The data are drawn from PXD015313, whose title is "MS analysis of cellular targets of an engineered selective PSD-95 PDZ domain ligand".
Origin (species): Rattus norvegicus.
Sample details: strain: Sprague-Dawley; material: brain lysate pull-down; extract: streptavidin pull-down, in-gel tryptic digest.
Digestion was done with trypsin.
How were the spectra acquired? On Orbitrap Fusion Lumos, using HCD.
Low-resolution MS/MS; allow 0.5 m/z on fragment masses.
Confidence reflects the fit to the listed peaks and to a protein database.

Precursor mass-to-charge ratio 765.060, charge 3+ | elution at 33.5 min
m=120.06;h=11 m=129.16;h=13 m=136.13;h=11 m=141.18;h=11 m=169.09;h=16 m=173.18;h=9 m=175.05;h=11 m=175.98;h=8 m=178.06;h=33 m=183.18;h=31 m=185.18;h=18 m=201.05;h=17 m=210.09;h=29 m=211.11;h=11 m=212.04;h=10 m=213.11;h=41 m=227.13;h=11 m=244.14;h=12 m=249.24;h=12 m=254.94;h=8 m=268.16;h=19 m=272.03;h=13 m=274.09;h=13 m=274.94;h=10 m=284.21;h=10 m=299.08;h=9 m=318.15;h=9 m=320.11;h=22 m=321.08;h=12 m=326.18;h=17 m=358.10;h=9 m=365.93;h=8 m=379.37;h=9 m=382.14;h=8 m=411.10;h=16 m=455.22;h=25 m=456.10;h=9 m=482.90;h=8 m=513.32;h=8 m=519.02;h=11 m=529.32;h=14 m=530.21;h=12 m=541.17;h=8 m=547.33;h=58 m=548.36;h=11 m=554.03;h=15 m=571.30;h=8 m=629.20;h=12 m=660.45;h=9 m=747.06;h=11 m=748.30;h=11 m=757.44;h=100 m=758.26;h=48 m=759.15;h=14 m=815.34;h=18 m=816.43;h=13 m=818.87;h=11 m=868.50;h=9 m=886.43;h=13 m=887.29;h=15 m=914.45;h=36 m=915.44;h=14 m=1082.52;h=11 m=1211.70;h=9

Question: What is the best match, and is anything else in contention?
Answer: KDSSQTPAVPAPDLEPIPSTSR, probability 0.99

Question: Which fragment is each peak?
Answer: y_1 = 175.05, y_5 = 547.33, y_6 = 660.45, y_7 = 757.44, y_7^2 = 379.37, y_8 = 886.43, y_11 = 1211.70, b_2 = 244.14, b_8 = 815.34, b_9 = 914.45, b_11 = 1082.52, y_8-H2O = 868.50, b_2-NH3 = 227.13, b_6-H2O = 629.20, y_5^2 or b_5^2 = 274.09, y_5-H2O or b_5-NH3 = 529.32, y_5 13C = 548.36, y_7 13C = 758.26, b_9 13C = 915.44

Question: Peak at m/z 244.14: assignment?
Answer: At m/z 244.14: b_2, corresponding to the first 2 residues (KD), charge 1+.

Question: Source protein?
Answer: Multiple PDZ domain protein (Mpdz, O55164), residues 1569 to 1590.

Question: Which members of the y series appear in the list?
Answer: y1, y5, y6, y7, y8 and y11.

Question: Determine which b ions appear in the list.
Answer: b2, b8, b9 and b11.